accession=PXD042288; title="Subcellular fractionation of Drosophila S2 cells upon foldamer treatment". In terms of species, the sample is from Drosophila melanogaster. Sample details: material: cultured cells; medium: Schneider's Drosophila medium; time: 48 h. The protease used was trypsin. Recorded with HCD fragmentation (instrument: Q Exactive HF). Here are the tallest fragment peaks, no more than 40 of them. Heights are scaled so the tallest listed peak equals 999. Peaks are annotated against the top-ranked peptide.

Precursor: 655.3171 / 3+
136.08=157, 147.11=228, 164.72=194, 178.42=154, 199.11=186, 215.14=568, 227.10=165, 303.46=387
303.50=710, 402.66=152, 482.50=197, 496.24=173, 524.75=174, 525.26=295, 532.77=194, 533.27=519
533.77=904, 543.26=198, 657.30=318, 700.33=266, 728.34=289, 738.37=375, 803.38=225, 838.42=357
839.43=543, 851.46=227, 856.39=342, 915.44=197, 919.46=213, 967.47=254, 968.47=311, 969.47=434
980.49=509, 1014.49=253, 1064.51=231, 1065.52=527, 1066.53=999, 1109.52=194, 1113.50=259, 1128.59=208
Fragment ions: y1+ = 147.11, y4+ = 496.24, y6+ = 738.37, y7+ = 851.46, y8+ = 980.49, b5+ = 657.30, b6+ = 728.34, b7+ = 856.39, b9+ = 1113.50, imm Y = 136.08
Proposed sequence: ERQENAQQELLEEGYK, 99%
Mods: none | Elemental formula: C82H130N24O32 | Calculated mass: 1962.9283 Da | Intensity explained: 22% | Protein: LD35087p (Acbp8, Q9VWD5) | Residues: 150-165 | Species: Drosophila melanogaster